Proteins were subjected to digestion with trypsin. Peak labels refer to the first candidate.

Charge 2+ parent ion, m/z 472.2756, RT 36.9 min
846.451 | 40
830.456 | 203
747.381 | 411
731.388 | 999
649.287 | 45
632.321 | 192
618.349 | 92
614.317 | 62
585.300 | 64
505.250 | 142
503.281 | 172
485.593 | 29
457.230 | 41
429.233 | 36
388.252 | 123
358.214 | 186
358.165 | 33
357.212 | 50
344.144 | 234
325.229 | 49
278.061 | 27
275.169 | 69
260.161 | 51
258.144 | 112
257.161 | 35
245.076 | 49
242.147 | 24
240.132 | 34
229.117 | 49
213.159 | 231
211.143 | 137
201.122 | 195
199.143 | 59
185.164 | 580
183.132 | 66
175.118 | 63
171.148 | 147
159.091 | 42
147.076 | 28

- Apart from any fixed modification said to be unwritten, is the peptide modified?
  No, there is none to report.

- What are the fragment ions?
  internal VV-CO: 171.148
a2: 185.164
internal VV: 199.143
internal VE-CO: 201.122
b2: 213.159
internal VE: 229.117
internal LQ: 242.147
internal ED: 245.076
y2-H2O: 257.161
y2-NH3: 258.144
y2: 275.169
internal VED: 344.144
y3: 388.252
internal VEDL: 457.230
y4: 503.281
y5-H2O: 614.317
y5: 632.321
y6: 731.388
y7: 830.456

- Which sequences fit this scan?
  LVVEDLQK [secure]

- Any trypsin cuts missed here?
  No missed sites.

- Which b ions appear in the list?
  b2.